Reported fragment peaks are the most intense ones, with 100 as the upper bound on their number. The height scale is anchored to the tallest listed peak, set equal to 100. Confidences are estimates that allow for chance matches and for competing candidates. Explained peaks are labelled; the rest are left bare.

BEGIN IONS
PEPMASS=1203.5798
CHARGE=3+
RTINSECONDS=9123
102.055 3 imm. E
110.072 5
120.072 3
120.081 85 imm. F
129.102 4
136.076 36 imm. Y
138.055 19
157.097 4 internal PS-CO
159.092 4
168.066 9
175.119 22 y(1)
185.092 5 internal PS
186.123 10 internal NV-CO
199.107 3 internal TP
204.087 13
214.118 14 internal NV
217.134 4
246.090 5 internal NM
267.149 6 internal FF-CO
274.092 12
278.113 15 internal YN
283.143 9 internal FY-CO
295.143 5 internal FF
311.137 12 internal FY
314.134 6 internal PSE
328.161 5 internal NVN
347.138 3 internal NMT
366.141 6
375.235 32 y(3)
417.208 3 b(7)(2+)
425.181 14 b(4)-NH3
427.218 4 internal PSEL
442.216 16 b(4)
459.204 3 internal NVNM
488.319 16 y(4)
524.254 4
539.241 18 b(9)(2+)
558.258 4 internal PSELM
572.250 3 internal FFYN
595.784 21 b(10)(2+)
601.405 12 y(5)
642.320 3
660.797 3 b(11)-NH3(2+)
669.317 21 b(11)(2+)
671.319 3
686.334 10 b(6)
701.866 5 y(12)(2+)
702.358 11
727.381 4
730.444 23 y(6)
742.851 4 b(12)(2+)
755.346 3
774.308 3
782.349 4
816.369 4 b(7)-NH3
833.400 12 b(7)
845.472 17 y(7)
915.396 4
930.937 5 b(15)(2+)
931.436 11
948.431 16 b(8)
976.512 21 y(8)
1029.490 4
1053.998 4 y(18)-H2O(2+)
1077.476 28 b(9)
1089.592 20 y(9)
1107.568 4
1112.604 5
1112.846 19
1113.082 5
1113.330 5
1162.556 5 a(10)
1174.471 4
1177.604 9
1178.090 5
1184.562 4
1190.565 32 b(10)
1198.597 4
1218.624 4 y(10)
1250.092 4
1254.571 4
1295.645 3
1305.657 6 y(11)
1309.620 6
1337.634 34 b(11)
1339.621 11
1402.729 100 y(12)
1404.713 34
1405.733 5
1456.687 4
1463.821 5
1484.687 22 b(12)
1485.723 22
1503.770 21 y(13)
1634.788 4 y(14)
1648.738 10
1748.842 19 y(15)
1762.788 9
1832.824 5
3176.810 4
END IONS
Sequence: RGNNPFFDELFFYNVNMTPSELMDEIISIR (confidence 0.99)
Calculated mass: 3607.7116 Da
Matched intensity: 72%
Source protein: Myoferlin (MYOF, Q9NZM1)
Neutral mass: 3607.718 Da
Order not shown by the fragments: R1-N4, P5-F6, Y13-V15, S28-I29

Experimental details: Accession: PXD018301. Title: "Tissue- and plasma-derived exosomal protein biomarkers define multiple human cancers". The study's record names Homo sapiens and Mus musculus. Experimental condition: material: exosomes from cell culture supernatant; extract: sequential ultracentrifugation, tryptic digest. The proteins had been digested by trypsin. The experiment used HCD for fragmentation.